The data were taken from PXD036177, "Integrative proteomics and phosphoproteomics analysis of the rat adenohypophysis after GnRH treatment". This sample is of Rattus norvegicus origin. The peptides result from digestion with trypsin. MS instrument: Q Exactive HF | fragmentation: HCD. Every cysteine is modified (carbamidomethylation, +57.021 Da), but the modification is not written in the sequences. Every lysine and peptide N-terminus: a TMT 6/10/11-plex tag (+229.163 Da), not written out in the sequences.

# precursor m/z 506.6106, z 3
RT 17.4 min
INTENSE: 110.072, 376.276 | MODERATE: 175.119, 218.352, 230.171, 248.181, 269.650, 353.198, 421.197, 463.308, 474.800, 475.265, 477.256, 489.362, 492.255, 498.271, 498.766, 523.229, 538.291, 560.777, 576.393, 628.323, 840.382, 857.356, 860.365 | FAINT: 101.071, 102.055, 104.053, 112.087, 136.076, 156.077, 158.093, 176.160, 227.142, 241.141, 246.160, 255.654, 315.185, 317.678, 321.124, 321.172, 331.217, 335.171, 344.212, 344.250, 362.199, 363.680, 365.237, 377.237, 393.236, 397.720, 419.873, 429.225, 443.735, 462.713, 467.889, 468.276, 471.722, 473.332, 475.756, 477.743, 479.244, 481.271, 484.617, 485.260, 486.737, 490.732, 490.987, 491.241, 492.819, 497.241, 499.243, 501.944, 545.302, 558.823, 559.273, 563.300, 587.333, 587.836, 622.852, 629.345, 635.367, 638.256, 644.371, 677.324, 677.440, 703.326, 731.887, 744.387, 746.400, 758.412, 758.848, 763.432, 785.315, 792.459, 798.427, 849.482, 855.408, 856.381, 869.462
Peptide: NHGMGDTSIK
Assignment confidence: very high
PTMs: only the fixed ones | Formula: C58[13C]8H110N16[15N]2O20S | Mass error: +1.7 ppm | Protein: Microprocessor complex subunit DGCR8 (Dgcr8, A6JSH6) | Species: Rattus norvegicus | Neutral mass: 1516.810 Da | Stretches of unproven order: none
Assignments:
mz,ion
110.072,H immonium
376.276,y1
230.171,intact tag
269.650,b3++
421.197,b6++
576.393,y3
489.362,y2
538.291,b3
241.141,b2++
481.271,b2
104.053,M immonium
849.482,y6
677.440,y4
344.212,b1
462.713,b7-H2O++
792.459,y5
363.680,b5++
335.171,b4++
471.722,b7++